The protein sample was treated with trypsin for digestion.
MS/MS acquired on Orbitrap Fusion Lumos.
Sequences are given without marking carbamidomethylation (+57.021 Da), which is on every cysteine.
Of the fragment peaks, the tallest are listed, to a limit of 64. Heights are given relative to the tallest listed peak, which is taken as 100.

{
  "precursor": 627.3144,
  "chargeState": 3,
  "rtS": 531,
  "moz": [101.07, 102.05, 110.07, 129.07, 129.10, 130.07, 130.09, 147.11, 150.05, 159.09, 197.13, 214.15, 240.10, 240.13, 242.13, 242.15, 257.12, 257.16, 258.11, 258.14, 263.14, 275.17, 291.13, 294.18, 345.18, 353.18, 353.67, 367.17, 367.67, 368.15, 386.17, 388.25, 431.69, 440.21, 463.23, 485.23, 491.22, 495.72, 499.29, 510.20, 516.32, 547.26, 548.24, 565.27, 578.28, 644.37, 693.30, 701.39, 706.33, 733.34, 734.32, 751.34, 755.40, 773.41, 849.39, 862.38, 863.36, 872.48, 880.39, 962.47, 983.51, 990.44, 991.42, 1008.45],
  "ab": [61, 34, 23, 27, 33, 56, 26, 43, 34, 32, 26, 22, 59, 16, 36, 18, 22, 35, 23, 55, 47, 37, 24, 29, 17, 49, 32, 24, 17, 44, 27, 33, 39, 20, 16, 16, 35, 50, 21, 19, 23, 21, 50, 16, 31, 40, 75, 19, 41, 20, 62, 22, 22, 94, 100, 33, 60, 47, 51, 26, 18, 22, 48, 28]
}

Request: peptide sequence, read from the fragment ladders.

The neutral mass calculated from the precursor m/z 627.3144 and charge 3+ is 1878.921 Da.

From the C-terminus, the y series, with water plus one proton (19.018) as its origin:
y1 147.11: +128.09 = K
y2 275.17: +128.06 = Q
y3 388.25: +113.08 = L/I
y4 516.32: +128.07 = Q
y5 644.37: +128.05 = Q
y6 773.41: +129.04 = E
y7 872.48: +99.07 = V
Intact peptide (MH+) less the final y ion: 1007.45 = an unassigned stretch

We read the b series from the N-terminus, starting from a proton (1.007):
b2 242.15: +241.14 = maybe L/I + Q; order not shown
b ion 565.27: +323.12 = maybe H + W; order not shown
b ion 751.34: +186.07 = W
b ion 880.39: +129.05 = E
b ion 1008.45: +128.06 = Q

What the steps support is [241.14 Da][323.12 Da]WEQVEQQLQK; they leave the rest open. Mass does not tell L from I, so L stands for either.

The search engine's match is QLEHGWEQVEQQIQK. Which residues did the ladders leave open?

- QL: calculated 241.143, observed 241.14
- EHG: calculated 323.123, observed 323.12
Calculated mass 1878.922 Da; observed 1878.921 Da.

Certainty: firm
Matched peaks:
101.07	a1
102.05	Imm-E
110.07	Imm-H
129.10	y1-H2O
130.09	y1-NH3
147.11	y1
159.09	Imm-W
214.15	a2
240.10	internal-EQ-H2O
242.15	b2
257.12	internal-QQ
257.16	y2-H2O
258.11	internal-EQ
258.14	y2-NH3
275.17	y2
353.18	b3-H2O
367.17	b6-H2O²⁺
367.67	b6-NH3²⁺
368.15	internal-EQQ-H2O
386.17	internal-EQQ
388.25	y3
431.69	b7-H2O²⁺
485.23	internal-QVEQ
491.22	b4-NH3
495.72	b8-H2O²⁺
499.29	y4-NH3
510.20	internal-EHGW
516.32	y4
547.26	b5-H2O
548.24	b5-NH3
565.27	b5
644.37	y5
733.34	b6-H2O
734.32	b6-NH3
751.34	b6
755.40	y6-H2O
773.41	y6
862.38	b7-H2O
863.36	b7-NH3
872.48	y7
880.39	b7
983.51	y8-NH3
990.44	b8-H2O
991.42	b8-NH3
1008.45	b8